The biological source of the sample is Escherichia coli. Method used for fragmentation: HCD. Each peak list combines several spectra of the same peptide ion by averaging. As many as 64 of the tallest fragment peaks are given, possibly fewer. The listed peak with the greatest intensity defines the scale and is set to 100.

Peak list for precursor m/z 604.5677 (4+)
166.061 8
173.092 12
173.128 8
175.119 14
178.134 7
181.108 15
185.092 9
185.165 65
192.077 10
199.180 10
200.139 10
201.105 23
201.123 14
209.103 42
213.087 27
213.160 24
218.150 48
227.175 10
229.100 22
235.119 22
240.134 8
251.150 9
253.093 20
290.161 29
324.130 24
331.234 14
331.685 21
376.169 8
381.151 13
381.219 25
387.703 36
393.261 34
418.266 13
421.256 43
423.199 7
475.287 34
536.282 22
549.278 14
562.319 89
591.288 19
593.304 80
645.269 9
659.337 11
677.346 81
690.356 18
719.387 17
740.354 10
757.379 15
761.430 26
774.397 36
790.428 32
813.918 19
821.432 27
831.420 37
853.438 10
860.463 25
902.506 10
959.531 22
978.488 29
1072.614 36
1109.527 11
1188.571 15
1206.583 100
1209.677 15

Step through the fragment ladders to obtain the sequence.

The neutral mass of the precursor (m/z 604.5677, 4+) is 2414.242 Da.

The y ladder begins at 19.018 (water plus a proton) and is read from the C-terminus:
y2 218.150: +199.132 = a gap that may be A + K (this step gives no order)
y3 331.234: +113.084 = L/I
y4 418.266: +87.032 = S
y5 475.287: +57.021 = G
y6 562.319: +87.032 = S
y7 677.346: +115.027 = D
y8 774.397: +97.051 = P
y9 831.420: +57.023 = G
y10 978.488: +147.068 = F
y11 1109.527: +131.039 = M
y12 1206.583: +97.056 = P
What is left from the last y ion to MH+: 1208.67 = a gap of unknown composition

b series from the N-terminal end, starting value H+ (1.007):
b2 213.160: +212.153 = a gap that may be L/I + V (this step gives no order)
b4 421.256: +208.096 = a gap that may be A + H (this step gives no order)
b5 536.282: +115.026 = D
b6 593.304: +57.022 = G
b7 690.356: +97.052 = P
b9 902.506: +212.150 = a gap that may be L/I + V (this step gives no order)
b10 959.531: +57.025 = G
b11 1072.614: +113.083 = L/I
b12 1209.677: +137.063 = H

These steps get as far as <gap 212.153><gap 208.096>DGP<gap 212.150>GLHPMFGPDSGSL<gap 199.132>, leaving the gaps open. Each L may be isoleucine.

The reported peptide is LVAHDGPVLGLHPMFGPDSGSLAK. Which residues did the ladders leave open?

212.153 = LV (calculated 212.152)
208.096 = AH (calculated 208.096)
212.150 = VL (calculated 212.152)
199.132 = AK (calculated 199.132)
Its calculated mass is 2414.242 Da, and the precursor gives 2414.242.

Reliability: 0.99
Peak labels:
  181.108 AH-CO internal
  185.092 PD-CO internal
  185.165 a2
  200.139 y2-H2O
  201.105 PM-CO internal
  201.123 y2-NH3
  209.103 AH internal
  213.087 PD internal
  213.160 b2
  218.150 y2
  229.100 PM internal
  235.119 HP internal
  251.150 LH internal
  253.093 HD internal
  324.130 AHD internal
  331.234 y3
  376.169 PMF internal
  381.151 AHDG internal
  387.703 y8++
  393.261 a4
  418.266 y4
  421.256 b4
  423.199 VAHD internal
  475.287 y5
  536.282 b5
  562.319 y6
  593.304 b6
  645.269 PMFGPD internal
  659.337 y7-H2O
  677.346 y7
  690.356 b7
  719.387 b14++
  757.379 y15++
  774.397 y8
  813.918 y16++
  821.432 b16++
  831.420 y9
  902.506 b9
  959.531 b10
  978.488 y10
  1072.614 b11
  1109.527 y11
  1188.571 y12-H2O
  1206.583 y12
  1209.677 b12